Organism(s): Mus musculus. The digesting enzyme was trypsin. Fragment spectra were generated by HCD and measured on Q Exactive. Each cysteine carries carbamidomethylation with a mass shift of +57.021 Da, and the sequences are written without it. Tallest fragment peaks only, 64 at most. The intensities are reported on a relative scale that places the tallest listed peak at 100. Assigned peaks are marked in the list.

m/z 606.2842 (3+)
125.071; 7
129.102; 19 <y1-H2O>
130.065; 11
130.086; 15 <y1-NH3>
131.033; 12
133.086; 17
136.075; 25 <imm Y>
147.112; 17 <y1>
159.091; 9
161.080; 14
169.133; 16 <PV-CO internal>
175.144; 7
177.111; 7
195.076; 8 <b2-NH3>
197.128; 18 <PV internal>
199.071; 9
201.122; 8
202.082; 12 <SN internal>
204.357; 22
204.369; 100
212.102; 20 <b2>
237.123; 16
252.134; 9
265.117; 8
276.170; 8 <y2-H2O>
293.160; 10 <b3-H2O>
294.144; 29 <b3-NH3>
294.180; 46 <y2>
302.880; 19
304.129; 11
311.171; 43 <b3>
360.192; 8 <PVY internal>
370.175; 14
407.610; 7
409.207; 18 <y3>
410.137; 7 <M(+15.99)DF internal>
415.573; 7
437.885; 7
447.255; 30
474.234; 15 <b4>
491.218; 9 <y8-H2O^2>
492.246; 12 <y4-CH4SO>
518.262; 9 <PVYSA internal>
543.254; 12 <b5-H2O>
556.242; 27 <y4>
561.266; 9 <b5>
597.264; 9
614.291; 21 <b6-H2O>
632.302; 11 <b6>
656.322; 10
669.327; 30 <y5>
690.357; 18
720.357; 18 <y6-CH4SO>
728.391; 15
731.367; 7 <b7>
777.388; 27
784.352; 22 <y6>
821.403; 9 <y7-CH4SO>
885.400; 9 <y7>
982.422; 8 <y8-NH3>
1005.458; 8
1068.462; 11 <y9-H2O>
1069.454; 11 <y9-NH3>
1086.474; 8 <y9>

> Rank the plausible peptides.
NPVYSAVSNTDLM(+15.99)DFK, probability 0.99

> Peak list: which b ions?
b2, b3, b4, b5, b6 and b7.